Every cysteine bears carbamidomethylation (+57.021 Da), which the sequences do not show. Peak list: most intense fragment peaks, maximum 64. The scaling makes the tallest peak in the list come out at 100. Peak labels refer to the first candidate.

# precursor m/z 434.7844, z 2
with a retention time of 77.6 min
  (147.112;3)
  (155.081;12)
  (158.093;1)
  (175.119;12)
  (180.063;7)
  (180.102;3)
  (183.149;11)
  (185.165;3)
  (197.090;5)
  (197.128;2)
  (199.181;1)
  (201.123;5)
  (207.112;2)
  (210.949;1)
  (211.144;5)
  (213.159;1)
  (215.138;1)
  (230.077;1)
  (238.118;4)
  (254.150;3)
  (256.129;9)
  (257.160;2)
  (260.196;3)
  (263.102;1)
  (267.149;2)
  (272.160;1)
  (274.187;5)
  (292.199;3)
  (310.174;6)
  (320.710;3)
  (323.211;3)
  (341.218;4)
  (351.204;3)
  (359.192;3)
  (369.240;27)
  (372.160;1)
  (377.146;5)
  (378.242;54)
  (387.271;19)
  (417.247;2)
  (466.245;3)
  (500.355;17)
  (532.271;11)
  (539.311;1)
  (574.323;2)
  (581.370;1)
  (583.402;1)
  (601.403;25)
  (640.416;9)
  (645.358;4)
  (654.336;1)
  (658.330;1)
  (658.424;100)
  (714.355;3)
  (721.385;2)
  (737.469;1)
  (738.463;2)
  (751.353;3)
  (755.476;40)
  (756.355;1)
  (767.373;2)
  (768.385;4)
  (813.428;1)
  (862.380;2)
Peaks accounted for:
155.081  internal-PG
158.093  y1-NH3
175.119  y1
183.149  a2
185.165  internal-IV-CO
197.128  internal-TI-H2O
211.144  b2
213.159  internal-IV
215.138  internal-TI
238.118  internal-PGT-H2O
254.150  internal-GTI-H2O
256.129  internal-PGT
257.160  y2-NH3
272.160  internal-GTI
274.187  y2
292.199  y5-H2O(2+)
320.710  y6-H2O(2+)
351.204  b4-H2O
369.240  y7-H2O(2+)
378.242  y7(2+)
387.271  y3
500.355  y4
601.403  y5
640.416  y6-H2O
658.424  y6
737.469  y7-H2O
755.476  y7
Rank 1: LPGTIIVR
How sure: high
Modified residues: none
Formula: C40H73N11O10
Monoisotopic mass: 867.5542 Da
Matched intensity: 79%
Backbone bonds with an ion: 7 of 7
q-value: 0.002
Protein match: Large ribosomal subunit protein bL27 (rpmA, Q6MGS4)
Residues: 32-39
Measured neutral mass: 867.554 Da

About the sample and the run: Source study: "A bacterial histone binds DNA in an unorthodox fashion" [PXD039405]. Recorded for this sample: organism: Bdellovibrio bacteriovorus; material: cells; extract: whole cell extract; method: Q Exactive, HCD, 120 min gradient. enzyme=trypsin. Frag. method: HCD.